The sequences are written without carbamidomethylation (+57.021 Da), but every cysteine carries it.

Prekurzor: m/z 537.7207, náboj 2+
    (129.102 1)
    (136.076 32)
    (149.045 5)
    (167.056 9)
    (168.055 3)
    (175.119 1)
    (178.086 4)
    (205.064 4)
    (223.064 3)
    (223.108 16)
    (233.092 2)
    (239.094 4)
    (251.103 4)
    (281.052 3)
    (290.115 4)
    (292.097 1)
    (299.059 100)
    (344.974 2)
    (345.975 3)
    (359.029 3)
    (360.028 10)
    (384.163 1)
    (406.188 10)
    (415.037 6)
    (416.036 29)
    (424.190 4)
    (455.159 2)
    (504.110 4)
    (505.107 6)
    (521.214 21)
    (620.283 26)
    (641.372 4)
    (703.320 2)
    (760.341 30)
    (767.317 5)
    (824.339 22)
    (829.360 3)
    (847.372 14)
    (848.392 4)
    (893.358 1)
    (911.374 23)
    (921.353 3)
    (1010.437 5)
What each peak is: 136.076 (imm Y) | 175.119 (y1) | 223.108 (a2) | 233.092 (b2-H2O) | 251.103 (b2) | 290.115 (b3-H2O) | 292.097 (internal-SGM(+15.99)) | 384.163 (y6++) | 406.188 (y3) | 455.159 (b4) | 521.214 (y4) | 620.283 (y5) | 703.320 (y6-CH4SO) | 760.341 (y7-CH4SO) | 767.317 (y6) | 824.339 (y7) | 847.372 (y8-CH4SO) | 893.358 (y8-H2O) | 911.374 (y8)
Proposed peptide: YSGM(+15.99)VDCAR
Assignment confidence: 99%
Not ruled out: -
Calculated monoisotopic mass: 1073.4270 Da
Precursor mass error: -0.2 ppm
Share of listed intensity explained: 50%
Backbone bonds with an ion: 7 of 8
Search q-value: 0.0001
Protein: Congested-like trachea protein (LOC113497194, A0A7E5VVQ7)
Neutral mass: 1073.427 Da

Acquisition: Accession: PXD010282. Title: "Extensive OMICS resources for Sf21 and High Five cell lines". The study's record names Spodoptera frugiperda and Trichoplusia ni. Recorded for this sample: strain: High Five; material: cells; extract: tryptic peptides, high pH reversed-phase prefractionated; method: MaxQuant Andromeda peak list, HCD FTMS. For digestion, trypsin was used. Peaks come from MaxQuant's processed lists, in which most multiply charged fragments are given as 1+.